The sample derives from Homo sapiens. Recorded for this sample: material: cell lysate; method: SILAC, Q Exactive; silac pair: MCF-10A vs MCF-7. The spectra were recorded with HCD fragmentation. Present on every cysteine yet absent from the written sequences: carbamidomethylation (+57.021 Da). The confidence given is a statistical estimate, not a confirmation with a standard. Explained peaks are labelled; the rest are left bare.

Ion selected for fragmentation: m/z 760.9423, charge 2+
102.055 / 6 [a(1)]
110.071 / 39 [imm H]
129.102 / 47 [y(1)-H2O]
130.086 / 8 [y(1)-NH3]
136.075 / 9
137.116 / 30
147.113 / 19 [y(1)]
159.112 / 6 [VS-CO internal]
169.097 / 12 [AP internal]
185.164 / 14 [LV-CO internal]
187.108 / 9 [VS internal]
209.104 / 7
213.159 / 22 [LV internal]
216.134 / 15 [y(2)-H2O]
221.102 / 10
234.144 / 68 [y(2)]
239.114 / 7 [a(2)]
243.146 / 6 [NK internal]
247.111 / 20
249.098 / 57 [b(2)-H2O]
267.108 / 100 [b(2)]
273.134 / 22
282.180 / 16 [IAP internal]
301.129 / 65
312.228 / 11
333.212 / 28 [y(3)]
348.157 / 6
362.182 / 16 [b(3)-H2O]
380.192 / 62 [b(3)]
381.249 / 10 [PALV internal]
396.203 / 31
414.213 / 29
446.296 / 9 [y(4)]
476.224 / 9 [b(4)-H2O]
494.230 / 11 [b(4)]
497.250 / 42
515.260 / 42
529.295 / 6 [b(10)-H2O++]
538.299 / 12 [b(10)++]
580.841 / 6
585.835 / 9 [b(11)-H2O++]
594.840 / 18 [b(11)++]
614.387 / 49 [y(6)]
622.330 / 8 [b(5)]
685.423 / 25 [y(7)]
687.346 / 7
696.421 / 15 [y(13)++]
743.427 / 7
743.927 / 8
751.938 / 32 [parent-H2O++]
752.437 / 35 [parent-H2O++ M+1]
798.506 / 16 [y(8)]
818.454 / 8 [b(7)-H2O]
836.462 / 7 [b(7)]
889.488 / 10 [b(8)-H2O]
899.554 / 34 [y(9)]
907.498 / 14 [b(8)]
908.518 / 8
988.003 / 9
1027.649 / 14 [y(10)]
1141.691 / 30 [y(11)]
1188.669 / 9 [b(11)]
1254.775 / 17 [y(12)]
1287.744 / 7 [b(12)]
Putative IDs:
- EHINKTIAPALVSK	secure, 99%
PTMs: none | Error: -1.4 ppm | From protein: Alpha-enolase (ENO1, P06733) | Location: 67-80 | Residues whose order the peaks leave open: P9-A10